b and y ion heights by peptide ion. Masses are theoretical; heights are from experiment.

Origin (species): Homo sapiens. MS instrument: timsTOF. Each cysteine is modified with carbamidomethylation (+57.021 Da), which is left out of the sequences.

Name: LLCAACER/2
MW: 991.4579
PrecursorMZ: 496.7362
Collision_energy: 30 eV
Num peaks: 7
304.162 595 y2
387.206 231 b3
464.192 190 y3
535.229 793 y4
606.266 677 y5
766.297 999 y6
879.381 495 y7

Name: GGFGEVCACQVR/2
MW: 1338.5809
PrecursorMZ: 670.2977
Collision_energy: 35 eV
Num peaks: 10
402.246 999 y3
547.251 421 b6
562.277 946 y4
633.314 719 y5
707.282 789 b7
793.344 719 y6
892.413 350 y7
1021.455 202 y8
1078.477 421 y9
1225.545 202 y10

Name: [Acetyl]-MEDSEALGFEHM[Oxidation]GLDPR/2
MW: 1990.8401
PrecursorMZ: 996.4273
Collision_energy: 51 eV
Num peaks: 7
175.119 805 y1
272.172 669 y2
505.160 87 b4
557.304 475 y5
634.202 572 b5
705.240 999 b6
841.398 524 y7

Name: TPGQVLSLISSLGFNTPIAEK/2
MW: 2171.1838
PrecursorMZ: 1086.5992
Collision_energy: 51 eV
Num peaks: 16
384.188 432 b4
483.256 612 b5
557.329 576 y5
596.340 630 b6
658.377 270 y6
683.372 441 b7
772.420 621 y7
796.456 243 b8
909.540 495 b9
919.488 999 y8
976.510 846 y9
996.572 495 b10
1083.604 531 b11
1176.626 108 y11
1196.688 387 b12
1263.658 369 y12

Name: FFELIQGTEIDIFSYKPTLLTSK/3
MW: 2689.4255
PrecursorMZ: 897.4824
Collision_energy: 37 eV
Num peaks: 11
424.187 999 b3
448.277 463 y4
537.271 375 b4
650.355 536 b5
835.435 162 b7
887.556 367 y8
957.017 404 y17++
1021.046 397 y18++
1050.619 816 y9
1077.588 382 y19++
1198.652 646 y21++

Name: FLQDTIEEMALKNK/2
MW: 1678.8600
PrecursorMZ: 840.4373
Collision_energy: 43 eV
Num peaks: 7
261.156 442 y2
261.160 778 b2
389.218 988 b3
605.293 579 b5
704.412 515 y6
1291.624 999 b11
1291.656 484 y11

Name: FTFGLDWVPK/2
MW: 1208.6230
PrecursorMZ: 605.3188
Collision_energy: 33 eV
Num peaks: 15
244.166 303 y2
249.123 273 b2
343.234 260 y3
453.213 295 b4
529.313 278 y4
566.297 337 b5
644.340 329 y5
681.324 201 b6
757.424 184 y6
814.446 999 y7
867.404 307 b7
961.514 628 y8
966.472 230 b8
1062.562 495 y9
1063.525 115 b9